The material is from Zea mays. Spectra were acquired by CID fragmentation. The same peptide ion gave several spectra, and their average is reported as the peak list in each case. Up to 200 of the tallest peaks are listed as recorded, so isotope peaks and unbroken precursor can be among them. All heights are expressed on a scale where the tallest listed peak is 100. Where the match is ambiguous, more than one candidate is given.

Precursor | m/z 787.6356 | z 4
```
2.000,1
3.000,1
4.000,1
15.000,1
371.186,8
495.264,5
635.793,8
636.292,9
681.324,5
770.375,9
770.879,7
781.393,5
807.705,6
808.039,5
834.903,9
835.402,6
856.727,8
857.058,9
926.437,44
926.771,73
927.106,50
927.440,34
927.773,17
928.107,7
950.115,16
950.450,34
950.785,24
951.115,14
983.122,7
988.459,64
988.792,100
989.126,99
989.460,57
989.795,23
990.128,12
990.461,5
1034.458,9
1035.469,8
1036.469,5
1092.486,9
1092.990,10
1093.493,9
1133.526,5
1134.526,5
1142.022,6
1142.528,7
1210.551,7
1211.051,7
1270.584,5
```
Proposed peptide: ALDAPIFHVN[+0.9840]GDDLEAVVHVC[+57.0215]ELAAEWR (very likely, 90%)
Matched intensity: 87% | Cleavages seen: 11 of 27 | Residues the ladder does not order: A1-L2, P5-F7, N10-L14, A16-V18, C21-R28
Matched peaks:
m/z 371.186: b4
m/z 495.264: internal PIFH
m/z 635.793: y10 2+
m/z 636.292: y10 2+ M+1
m/z 770.375: y13 2+
m/z 770.879: y13 2+ M+1
m/z 834.903: y14 2+
m/z 835.402: y14 2+ M+1
m/z 926.437: y24 3+
m/z 926.771: y24 3+ M+1
m/z 927.106: y24 3+ M+2
m/z 927.440: y24 3+ M+3
m/z 950.115: y25 3+
m/z 950.450: y25 3+ M+1
m/z 950.785: y25 3+ M+2
m/z 951.115: y25 3+ M+3
m/z 988.459: y26 3+
m/z 988.792: y26 3+ M+1
m/z 989.126: y26 3+ M+2
m/z 989.460: y26 3+ M+3
m/z 1034.458: y8
m/z 1035.469: y8 M+1
m/z 1036.469: y8 M+2
m/z 1092.486: y19 2+
m/z 1092.990: y19 2+ M+1
m/z 1093.493: y19 2+ M+2
m/z 1133.526: y9
m/z 1134.526: y9 M+1
m/z 1142.022: y20 2+
m/z 1142.528: y20 2+ M+1
m/z 1210.551: y21 2+
m/z 1211.051: y21 2+ M+1
m/z 1270.584: y10